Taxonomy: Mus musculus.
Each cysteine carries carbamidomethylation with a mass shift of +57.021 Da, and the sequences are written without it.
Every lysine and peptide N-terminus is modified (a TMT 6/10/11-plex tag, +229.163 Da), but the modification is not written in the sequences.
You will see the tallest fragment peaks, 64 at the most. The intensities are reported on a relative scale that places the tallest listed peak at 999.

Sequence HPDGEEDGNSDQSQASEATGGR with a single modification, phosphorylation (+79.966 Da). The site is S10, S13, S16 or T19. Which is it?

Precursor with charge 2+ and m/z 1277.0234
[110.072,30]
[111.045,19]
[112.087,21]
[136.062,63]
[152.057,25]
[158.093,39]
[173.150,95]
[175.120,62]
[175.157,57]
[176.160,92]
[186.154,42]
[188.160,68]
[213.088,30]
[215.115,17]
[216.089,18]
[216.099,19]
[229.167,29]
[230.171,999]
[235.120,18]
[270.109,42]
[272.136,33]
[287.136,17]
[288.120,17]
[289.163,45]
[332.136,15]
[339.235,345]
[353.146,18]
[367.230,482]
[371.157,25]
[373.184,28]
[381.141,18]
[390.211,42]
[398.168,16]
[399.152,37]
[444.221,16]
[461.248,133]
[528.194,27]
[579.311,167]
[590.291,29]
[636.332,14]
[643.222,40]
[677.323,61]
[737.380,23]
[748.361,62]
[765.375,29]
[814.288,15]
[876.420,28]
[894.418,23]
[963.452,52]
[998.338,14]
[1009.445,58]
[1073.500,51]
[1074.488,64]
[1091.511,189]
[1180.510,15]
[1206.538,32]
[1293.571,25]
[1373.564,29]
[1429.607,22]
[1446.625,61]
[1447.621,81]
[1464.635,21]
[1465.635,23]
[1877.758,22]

The peptide is HPDGEEDGNS(+79.97)DQSQASEATGGR; the site is S10. The fragment evidence, y10 at 963.452, y11 at 1091.511 and y12 at 1206.538, agrees with S10 but not with S13. A fit to y7 at 677.323, y8 at 748.361 and y11 at 1091.511 is obtained with S10 and not with S16. It is S10, and not T19, that fits y5 at 461.248, y8 at 748.361 and y11 at 1091.511.

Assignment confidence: firm, 99%
Identified fragments:
ion	m/z
imm H	110.07
imm R-NH3	112.09
y1-NH3	158.09
y1	175.12
internal PD	213.09
y2-NH3	215.12
internal QS	216.10
cleaved tag	230.17
internal PDG	270.11
y3-NH3	272.14
internal SQA	287.14
internal ASE	288.12
y3	289.16
a1	339.24
b1	367.23
y4-NH3	373.18
y4	390.21
internal PDGE	399.15
y5-NH3	444.22
y5	461.25
internal PDGEE	528.19
b3	579.31
y6	590.29
b4	636.33
internal PDGEED	643.22
y7	677.32
a5	737.38
y8	748.36
b5	765.38
y9	876.42
b6	894.42
y10	963.45
b7	1009.45
y11-H2O	1073.50
y11-NH3	1074.49
y11	1091.51
b9	1180.51
y12	1206.54
y15-H3PO4	1446.63
y15-H3PO4 13C	1447.62